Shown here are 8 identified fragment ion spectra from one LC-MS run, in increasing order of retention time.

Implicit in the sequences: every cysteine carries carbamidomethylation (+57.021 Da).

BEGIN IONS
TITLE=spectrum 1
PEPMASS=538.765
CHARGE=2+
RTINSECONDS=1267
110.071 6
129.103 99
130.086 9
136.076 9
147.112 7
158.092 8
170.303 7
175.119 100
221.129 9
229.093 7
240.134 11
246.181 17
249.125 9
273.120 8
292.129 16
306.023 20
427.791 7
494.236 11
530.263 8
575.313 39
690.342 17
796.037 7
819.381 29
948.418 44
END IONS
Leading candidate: KEEDGTLER
Assignment confidence: 0.99
Formula: C43H73N13O19
Calculated mass: 1075.5146 Da
From protein: Sodium- and chloride-dependent GABA transporter 2 (SLC6A13, Q9NSD5)
Residues whose order the peaks leave open: G5-E8
Peak labels:
158.09 → y1-NH3
175.12 → y1
240.13 → b2-H2O
575.31 → y5
690.34 → y6
819.38 → y7
948.42 → y8

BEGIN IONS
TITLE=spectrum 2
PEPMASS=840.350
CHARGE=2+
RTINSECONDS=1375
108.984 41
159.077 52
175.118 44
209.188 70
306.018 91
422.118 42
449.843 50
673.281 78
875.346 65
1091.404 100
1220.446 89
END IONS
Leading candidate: SATSLESESDHNSCR
Assignment confidence: 0.90
Formula: C63H102N22O30S
Calculated mass: 1678.6853 Da
From protein: Rho guanine nucleotide exchange factor 28 (ARHGEF28, Q8N1W1)
Residues whose order the peaks leave open: S1-A2, T3-L5, S7-E8, S9-D10, H11-C14
Peak labels:
159.08 → b2
175.12 → y1
673.28 → y5
875.35 → y7
1091.40 → y9
1220.45 → y10

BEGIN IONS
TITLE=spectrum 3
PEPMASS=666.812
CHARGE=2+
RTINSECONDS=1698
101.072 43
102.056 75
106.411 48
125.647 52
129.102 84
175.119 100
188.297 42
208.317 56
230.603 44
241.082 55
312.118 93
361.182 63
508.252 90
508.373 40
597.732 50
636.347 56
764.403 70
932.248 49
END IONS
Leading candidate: [-17.0265]-QAEEQQKFGER
Assignment confidence: 0.99
Formula: C56H85N17O21
Calculated mass: 1331.6106 Da
From protein: Tyrosine-protein phosphatase non-receptor type 23 (PTPN23, Q9H3S7)
Residues whose order the peaks leave open: Q1-E3, E4-Q5, G9-E10
Peak labels:
101.07 → imm(Q)
102.06 → imm(E)
175.12 → y1
312.12 → b3
361.18 → y3
508.25 → y4
636.35 → y5
764.40 → y6

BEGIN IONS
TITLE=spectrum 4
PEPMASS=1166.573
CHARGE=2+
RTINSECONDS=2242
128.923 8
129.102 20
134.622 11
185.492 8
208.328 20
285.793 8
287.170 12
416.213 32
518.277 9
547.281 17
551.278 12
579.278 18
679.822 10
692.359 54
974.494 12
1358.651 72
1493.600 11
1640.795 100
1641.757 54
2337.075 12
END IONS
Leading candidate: TGKEYIPGQPPLSQSSDSSPTR
Assignment confidence: 0.90
Formula: C99H158N28O37
Calculated mass: 2331.1343 Da
From protein: Bifunctional glutamate/proline--tRNA ligase (EPRS1, P07814)
Residues whose order the peaks leave open: T1-K3, P7-Q9, P10-D17, S18-R22
Peak labels:
287.17 → b3
416.21 → b4
547.28 → y5
551.28 → a5
579.28 → b5
679.82 → y13++
692.36 → b6
974.49 → b9
1358.65 → y13
1640.80 → y16

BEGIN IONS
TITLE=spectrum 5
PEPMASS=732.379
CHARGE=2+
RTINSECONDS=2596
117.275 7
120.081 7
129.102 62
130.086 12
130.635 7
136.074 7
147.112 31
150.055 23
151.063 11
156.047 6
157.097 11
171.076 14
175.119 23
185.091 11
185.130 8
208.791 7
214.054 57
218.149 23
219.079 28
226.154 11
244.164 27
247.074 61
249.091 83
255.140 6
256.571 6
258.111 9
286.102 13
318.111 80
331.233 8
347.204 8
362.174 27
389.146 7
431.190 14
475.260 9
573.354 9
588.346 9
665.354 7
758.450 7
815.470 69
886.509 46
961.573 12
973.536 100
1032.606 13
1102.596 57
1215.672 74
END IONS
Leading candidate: TM[+15.9949]LESAGGLIQTAR
Assignment confidence: 0.99
Formula: C60H106N18O22S
Calculated mass: 1462.7450 Da
From protein: Talin-1 (TLN1, Q9Y490)
Residues whose order the peaks leave open: T1-M2, G8-L9, T12-A13
Peak labels:
175.12 → y1
185.09 → b2-CH4SO
249.09 → b2
347.20 → y3
362.17 → b3
475.26 → y4
588.35 → y5
758.45 → y7
815.47 → y8
886.51 → y9
973.54 → y10
1102.60 → y11
1215.67 → y12

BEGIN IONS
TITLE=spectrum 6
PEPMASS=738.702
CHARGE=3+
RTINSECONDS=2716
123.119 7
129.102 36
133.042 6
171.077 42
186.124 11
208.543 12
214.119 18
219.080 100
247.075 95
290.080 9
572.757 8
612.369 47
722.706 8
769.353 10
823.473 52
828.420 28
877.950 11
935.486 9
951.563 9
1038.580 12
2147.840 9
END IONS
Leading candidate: DMVNVCETNLSKPNPPSLAK
Assignment confidence: 0.90
Formula: C93H156N26O32S2
Calculated mass: 2213.0820 Da
From protein: Protein mono-ADP-ribosyltransferase PARP4 (PARP4, Q9UKK3)
Residues whose order the peaks leave open: D1-M2, V3-N4, C6-L10, P13-N14, P15-K20
Peak labels:
129.10 → y1-H2O
133.04 → imm(C(cam))
186.12 → int. VN-CO
214.12 → int. VN
219.08 → a2
247.08 → b2
290.08 → int. CE
612.37 → y6
823.47 → y8
828.42 → y15++
877.95 → y16++
951.56 → y9
1038.58 → y10

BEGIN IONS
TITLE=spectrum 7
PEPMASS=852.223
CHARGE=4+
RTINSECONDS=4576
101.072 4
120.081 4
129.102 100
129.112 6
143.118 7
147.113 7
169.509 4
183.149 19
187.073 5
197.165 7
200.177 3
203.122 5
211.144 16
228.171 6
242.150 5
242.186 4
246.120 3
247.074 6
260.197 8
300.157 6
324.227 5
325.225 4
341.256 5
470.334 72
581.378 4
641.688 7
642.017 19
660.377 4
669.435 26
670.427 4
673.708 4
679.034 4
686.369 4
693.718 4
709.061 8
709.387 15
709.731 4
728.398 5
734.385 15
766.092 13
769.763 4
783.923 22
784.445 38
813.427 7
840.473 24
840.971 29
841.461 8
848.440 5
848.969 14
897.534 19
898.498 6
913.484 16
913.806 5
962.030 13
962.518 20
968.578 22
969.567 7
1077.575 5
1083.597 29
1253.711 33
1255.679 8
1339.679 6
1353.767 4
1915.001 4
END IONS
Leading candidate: KVLQAGSSRPWQEVLKDMVGLDALDAQPLLK
Assignment confidence: 0.99
Formula: C152H253N41O45S
Calculated mass: 3404.8490 Da
From protein: Angiotensin-converting enzyme (ACE, P12821)
Residues whose order the peaks leave open: K1-V2, Q4-E13, K16-D17, M18-V19, G20-L21, A26-Q27, P28-L29
Peak labels:
101.07 → imm(Q)
129.10 → y1-H2O
129.11 → imm(R)
147.11 → y1
187.07 → int. DA
200.18 → a2
211.14 → b2-NH3
228.17 → b2
242.15 → int. LQ
242.19 → y2-H2O
247.07 → int. DM
260.20 → y2
300.16 → int. LDA
324.23 → b3-NH3
341.26 → b3
470.33 → y4
641.69 → b17+++
669.44 → y6
734.39 → b13++
783.92 → b14++
784.45 → y7
813.43 → b22+++
840.47 → b15++
840.97 → b15++ isotope
897.53 → y8
962.03 → b17++
968.58 → y9
1083.60 → y10
1253.71 → y12

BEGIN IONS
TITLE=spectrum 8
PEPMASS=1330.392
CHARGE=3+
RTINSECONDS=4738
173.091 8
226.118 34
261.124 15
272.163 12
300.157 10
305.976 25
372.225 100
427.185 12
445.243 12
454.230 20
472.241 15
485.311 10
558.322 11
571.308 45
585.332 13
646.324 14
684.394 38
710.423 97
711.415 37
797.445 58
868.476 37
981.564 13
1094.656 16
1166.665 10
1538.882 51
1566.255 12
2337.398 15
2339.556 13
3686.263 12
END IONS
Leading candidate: TAVAEVLPEAESVLATVQQVGADTAPYLALLASPGALPQK
Assignment confidence: 0.90
Formula: C179H294N44O58
Calculated mass: 3988.1409 Da
From protein: Laminin subunit gamma-3 (LAMC3, Q9Y6N6)
Residues whose order the peaks leave open: T1-A2, A4-E5, P8-A25, P26-A29, P34-A36, P38-K40
Peak labels:
173.09 → b2
226.12 → int. PQ
261.12 → int. PY
272.16 → b3
300.16 → int. VAE
372.23 → y3
427.19 → int. PEAE
445.24 → int. APYL
454.23 → b5-H2O
472.24 → b5
485.31 → y4
571.31 → b6
684.39 → b7
710.42 → y7
797.45 → y8
868.48 → y9
981.56 → y10
1094.66 → y11
1538.88 → y15

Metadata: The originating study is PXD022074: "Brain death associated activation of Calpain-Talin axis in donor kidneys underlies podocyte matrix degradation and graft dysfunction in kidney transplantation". Source organism: Homo sapiens. Sample details: run type: fraction series; material: kidney cortex biopsy, pooled; fraction: gel slice 05. For digestion, trypsin was used. Measurements were performed with Q Exactive HF as the instrument.